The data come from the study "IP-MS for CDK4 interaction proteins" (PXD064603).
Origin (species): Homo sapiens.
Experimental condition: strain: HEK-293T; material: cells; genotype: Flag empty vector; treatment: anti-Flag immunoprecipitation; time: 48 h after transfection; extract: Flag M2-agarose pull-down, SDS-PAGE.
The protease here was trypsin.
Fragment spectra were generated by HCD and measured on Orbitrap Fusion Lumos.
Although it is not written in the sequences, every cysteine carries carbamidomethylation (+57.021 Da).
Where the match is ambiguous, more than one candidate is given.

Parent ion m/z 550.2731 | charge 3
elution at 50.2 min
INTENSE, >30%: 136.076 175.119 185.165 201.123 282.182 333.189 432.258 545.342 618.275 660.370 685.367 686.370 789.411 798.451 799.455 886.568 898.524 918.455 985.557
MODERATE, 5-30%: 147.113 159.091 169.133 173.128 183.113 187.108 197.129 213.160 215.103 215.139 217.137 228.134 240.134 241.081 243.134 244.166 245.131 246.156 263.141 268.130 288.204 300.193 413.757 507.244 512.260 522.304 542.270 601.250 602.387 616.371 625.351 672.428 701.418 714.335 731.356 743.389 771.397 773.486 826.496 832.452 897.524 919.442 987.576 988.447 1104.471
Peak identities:
- y4, 432.26
- y3, 333.19
- y7, 789.41
- y6, 660.37
- internal-LVS-H2O, 282.18
- y8, 918.46
- y5, 545.34
- y1, 175.12
- b5, 618.28
- b9, 1104.47
- b2, 245.13
- a2, 217.14
- b6, 731.36
- b5-NH3, 601.25
- internal-LVS, 300.19
- y7-H2O, 771.40
- b6-NH3, 714.34
- y2, 246.16
Match: LMMNQLEEDLVSAR
Chance of being right: 99%
Calculated monoisotopic mass: 1647.7960 Da
Cleavages seen: 10 of 13
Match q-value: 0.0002
Protein match: Citron Rho-interacting kinase (CIT, O14578)
Protein positions: 566-579
Observed mass: 1647.797 Da